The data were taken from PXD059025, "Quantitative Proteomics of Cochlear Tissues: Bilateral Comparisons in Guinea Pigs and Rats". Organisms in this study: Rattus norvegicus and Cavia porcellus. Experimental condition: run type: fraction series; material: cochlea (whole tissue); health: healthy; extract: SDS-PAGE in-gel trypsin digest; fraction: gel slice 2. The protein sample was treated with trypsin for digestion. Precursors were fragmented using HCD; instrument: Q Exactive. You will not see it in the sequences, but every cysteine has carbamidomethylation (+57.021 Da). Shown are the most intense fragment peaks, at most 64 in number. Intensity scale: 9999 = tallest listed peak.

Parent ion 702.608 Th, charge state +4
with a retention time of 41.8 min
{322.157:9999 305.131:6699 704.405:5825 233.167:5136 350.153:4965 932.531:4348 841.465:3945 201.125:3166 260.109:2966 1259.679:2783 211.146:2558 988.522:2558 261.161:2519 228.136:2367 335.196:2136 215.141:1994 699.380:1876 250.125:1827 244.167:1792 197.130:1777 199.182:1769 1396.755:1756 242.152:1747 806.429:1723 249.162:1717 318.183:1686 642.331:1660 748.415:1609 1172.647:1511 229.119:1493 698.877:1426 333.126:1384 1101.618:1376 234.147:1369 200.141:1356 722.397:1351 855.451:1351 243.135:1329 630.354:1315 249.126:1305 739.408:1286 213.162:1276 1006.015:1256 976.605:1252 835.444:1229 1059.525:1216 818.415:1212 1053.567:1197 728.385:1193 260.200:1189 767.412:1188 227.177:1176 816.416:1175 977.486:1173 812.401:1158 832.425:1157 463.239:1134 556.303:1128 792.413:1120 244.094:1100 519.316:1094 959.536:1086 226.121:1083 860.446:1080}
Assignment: WYLFGMGNEVDVHSALFHGQALTSK
Chance of being right: 0.99
Molecular formula: C129H187N33O36S | Matched intensity: 39% | Protein: Ceruloplasmin (Cp, A0A8I6A708) | Position in protein: 282-306 | Species: Rattus norvegicus | Precursor neutral mass: 2806.403 Da | Residues whose order the peaks leave open: W1-Y2, F4-E9, V10-D11, G19-Q20, A21-L22, S24-K25
Peaks accounted for:
234.147 → y2+
335.196 → y3+
519.316 → y5+
704.405 → y7+
841.465 → y8+
988.522 → y9+
1101.618 → y10+
1172.647 → y11+
1259.679 → y12+
1396.755 → y13+
698.877 → y13++
748.415 → y14++
855.451 → y16++
350.153 → b2+
463.239 → b3+
630.354 → y6-NH3+
739.408 → y14-H2O++
322.157 → a2+
318.183 → int(LFG)
699.380 → y13++ isotope